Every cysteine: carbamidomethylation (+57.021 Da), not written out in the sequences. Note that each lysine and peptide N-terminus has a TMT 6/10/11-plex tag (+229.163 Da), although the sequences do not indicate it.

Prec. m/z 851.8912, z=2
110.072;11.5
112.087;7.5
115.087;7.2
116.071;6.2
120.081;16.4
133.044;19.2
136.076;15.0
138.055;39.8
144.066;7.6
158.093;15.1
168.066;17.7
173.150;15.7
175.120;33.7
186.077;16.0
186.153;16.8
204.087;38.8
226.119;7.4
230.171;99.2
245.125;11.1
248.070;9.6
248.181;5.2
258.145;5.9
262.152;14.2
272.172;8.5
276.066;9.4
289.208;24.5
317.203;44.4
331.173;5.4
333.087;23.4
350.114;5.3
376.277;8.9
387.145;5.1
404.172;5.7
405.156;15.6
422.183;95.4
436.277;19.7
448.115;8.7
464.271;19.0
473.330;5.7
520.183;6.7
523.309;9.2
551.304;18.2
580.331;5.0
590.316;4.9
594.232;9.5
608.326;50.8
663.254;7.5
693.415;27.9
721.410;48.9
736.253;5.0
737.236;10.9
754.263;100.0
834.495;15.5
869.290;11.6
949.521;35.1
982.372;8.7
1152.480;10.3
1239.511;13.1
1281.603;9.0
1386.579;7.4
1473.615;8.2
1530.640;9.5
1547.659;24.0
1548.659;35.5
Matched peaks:
  175.120 y1
  262.152 y2
  422.183 y3
  594.232 y5
  754.263 y6
  869.290 y7
  982.372 y8
  1152.480 y10
  1239.511 y11
  1386.579 y12
  317.203 b1
  464.271 b2
  551.304 b3
  608.326 b4
  721.410 b5
  834.495 b6
  949.521 b7
  1281.603 b10
  158.093 y1-NH3
  245.125 y2-NH3
  404.172 y3-H2O
  405.156 y3-NH3
  520.183 y4-NH3
  736.253 y6-H2O
  737.236 y6-NH3
  590.316 b4-H2O
  289.208 a1
  436.277 a2
  523.309 a3
  580.331 a4
  693.415 a5
  248.070 int. CS
  258.145 int. SGL
  276.066 int. DC
  333.087 int. DCG
  448.115 int. DCGN(deam)
  112.087 immonium R-NH3
  120.081 immonium F
  133.044 immonium C(cam)
  230.171 cleaved tag
Best hit: SFSGLLDCGN(deam)CSR [99%]
Molecular formula: C66[13C]4H112N19[15N]O25S2 | Precursor mass error: +1.5 ppm | Explained intensity: 73% | Protein match: Voltage-dependent calcium channel subunit alpha-2/delta-1 (Cacna2d1, O08532) | Protein's organism: Mus musculus | Residues the ladder does not order: G9-N10

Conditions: The sample under study is from Mus musculus. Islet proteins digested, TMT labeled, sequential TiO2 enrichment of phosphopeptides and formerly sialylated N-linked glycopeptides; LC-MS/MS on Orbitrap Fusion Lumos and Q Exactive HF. Recorded for this sample: strain: C57BL/6J; material: pancreatic islets.